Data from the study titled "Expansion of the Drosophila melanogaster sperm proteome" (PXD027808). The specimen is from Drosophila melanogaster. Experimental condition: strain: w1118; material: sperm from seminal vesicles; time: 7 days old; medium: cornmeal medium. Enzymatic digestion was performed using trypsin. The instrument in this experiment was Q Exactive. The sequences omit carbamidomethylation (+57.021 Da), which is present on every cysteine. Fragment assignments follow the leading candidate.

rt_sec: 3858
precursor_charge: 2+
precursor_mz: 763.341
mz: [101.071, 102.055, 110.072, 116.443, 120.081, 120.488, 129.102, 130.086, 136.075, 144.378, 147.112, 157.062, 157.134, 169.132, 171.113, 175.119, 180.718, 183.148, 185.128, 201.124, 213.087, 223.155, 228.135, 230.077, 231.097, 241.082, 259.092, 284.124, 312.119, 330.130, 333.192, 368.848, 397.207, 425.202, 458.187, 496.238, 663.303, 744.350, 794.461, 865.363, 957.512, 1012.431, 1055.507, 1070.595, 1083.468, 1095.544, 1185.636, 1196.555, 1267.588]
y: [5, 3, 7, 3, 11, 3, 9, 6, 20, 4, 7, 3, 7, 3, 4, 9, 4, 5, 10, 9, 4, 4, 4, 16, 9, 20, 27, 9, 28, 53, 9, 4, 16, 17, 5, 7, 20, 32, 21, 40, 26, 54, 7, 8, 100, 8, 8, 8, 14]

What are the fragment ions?
y1 = 147.11 | y2 = 333.19 | y5 = 663.30 | y7 = 865.36 | y8 = 1012.43 | y9 = 1083.47 | y10 = 1196.56 | y11 = 1267.59 | b2 = 259.09 | b3 = 330.13 | y1-H2O = 129.10 | y1-NH3 = 130.09 | b2-H2O = 241.08 | b3-H2O = 312.12 | b4-H2O = 425.20 | b5-H2O = 496.24 | a1 = 102.06 | a2 = 231.10 | internal AI-CO = 157.13 | internal AI = 185.13 | internal ND = 230.08 | immonium F = 120.08

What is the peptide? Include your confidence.
EEAIAFSDTNDWK
Estimated confidence: 99%
Other candidates: none found

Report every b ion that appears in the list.
b2 and b3.

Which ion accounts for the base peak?
The signal at m/z 1083.468 corresponds to y9, namely the last 9 residues (AFSDTNDWK), charge 1+.

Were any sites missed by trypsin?
No missed sites.

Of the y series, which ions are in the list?
y1, y2, y5, y7, y8, y9, y10 and y11.